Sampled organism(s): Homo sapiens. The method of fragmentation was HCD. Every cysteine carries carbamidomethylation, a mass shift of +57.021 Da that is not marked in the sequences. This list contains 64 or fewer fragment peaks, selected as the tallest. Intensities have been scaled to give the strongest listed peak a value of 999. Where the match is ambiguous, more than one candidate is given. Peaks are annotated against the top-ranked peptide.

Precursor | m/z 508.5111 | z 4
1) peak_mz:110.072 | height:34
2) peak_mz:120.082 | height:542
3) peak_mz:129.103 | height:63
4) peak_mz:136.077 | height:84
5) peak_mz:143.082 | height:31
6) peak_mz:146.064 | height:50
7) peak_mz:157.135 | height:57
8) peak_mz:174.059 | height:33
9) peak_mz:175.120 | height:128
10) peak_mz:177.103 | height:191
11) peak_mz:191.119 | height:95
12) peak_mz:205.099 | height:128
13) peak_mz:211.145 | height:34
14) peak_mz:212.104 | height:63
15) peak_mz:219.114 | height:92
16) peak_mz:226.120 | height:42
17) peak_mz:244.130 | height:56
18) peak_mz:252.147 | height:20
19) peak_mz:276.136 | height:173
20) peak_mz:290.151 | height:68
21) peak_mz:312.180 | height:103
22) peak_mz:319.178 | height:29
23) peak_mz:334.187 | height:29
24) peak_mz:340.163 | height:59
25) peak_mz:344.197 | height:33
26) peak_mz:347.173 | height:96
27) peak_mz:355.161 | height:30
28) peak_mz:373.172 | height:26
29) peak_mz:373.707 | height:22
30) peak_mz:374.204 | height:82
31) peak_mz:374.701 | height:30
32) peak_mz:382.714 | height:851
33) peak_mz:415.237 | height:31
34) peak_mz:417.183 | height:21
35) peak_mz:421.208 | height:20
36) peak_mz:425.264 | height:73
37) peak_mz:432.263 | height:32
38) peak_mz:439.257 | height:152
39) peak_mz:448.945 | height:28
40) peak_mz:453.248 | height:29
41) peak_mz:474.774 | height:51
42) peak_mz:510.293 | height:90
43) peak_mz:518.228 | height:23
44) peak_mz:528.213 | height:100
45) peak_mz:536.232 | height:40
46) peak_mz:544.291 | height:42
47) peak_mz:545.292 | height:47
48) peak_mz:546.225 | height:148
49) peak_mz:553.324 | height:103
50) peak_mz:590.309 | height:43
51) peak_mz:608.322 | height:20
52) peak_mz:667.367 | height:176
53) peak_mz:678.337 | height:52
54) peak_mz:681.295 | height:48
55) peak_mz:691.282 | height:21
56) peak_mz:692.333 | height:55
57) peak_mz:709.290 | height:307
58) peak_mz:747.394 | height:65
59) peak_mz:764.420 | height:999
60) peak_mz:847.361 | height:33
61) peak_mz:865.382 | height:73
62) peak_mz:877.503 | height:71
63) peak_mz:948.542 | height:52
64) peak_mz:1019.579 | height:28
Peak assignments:
m/z 175.120: y1
m/z 312.180: y2
m/z 425.264: y3
m/z 553.324: y4
m/z 667.367: y5
m/z 334.187: y5 2+
m/z 764.420: y6
m/z 382.714: y6 2+
m/z 877.503: y7
m/z 439.257: y7 2+
m/z 948.542: y8
m/z 474.774: y8 2+
m/z 1019.579: y9
m/z 510.293: y9 2+
m/z 174.059: b1
m/z 417.183: b3
m/z 546.225: b4
m/z 709.290: b5
m/z 865.382: b7
m/z 747.394: y6-NH3
m/z 374.204: y6-NH3 2+
m/z 528.213: b4-H2O
m/z 691.282: b5-H2O
m/z 146.064: a1
m/z 518.228: a4
m/z 681.295: a5
m/z 143.082: internal-AA
m/z 177.103: internal-GF-CO
m/z 191.119: internal-FA-CO
m/z 205.099: internal-GF
m/z 211.145: internal-LP
m/z 212.104: internal-PN
m/z 219.114: internal-FA
m/z 244.130: internal-DK
m/z 276.136: internal-GFA
m/z 290.151: internal-FAA
m/z 340.163: internal-PNQ
m/z 347.173: internal-GFAA
m/z 355.161: internal-DKE-H2O
m/z 373.172: internal-DKE
m/z 421.208: internal-KEY
m/z 453.248: internal-LPNQ
m/z 590.309: internal-PNQLH
m/z 110.072: imm. H
m/z 120.082: imm. F
m/z 136.077: imm. Y
Peptide: (ac)-MDKEYVGFAALPNQLHR (confident, 99%)
Molecular formula: C91H139N25O26S
Calculated mass: 2030.0044 Da
Precursor error: +5.4 ppm
Intensity explained: 90%
Backbone bonds with an ion: 14 of 16
From protein: Septin-1 (SEPTIN1, Q8WYJ6)
Position in protein: 6-22
Residues whose order the peaks leave open: D2-K3, V6-G7